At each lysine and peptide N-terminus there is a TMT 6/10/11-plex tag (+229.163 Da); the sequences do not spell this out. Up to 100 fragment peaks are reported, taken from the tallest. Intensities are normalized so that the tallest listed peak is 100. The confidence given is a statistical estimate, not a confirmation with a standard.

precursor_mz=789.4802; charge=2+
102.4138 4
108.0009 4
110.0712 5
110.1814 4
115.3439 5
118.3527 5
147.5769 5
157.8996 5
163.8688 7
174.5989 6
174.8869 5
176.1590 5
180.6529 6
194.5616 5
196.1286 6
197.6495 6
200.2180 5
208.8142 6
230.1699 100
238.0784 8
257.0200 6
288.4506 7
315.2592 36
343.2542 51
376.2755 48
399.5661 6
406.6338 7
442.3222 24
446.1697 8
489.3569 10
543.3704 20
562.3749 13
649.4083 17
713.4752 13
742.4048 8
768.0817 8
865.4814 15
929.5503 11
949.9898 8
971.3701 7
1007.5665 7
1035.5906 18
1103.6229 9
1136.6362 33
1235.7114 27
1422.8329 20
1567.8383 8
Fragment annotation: 376.28: y1 +K, 562.37: y3 +SV, 649.41: y4 +S, 865.48: y6 +SE, 1035.59: y8 +GL, 1136.64: y9 +T, 1235.71: y10 +V, 343.25: b1 +I, 442.32: b2 +V, 543.37: b3 +T, 713.48: b5 +GL, 929.55: b7 +SE, 1103.62: b9 +SS, 315.26: a1, 230.17: tag ion
Peptide matches:
1) IVTGLSESSVK (0.99)
Intensity explained: 67%
Bond coverage: 8 of 10
Species: Canis lupus
Residues the ladder does not order: G4-L5, S6-E7

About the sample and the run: Organism: Canis lupus familiaris. Recorded for this sample: strain: MDCK-II. Digestion of the proteins employed trypsin. Analysis was carried out on Orbitrap Fusion Lumos.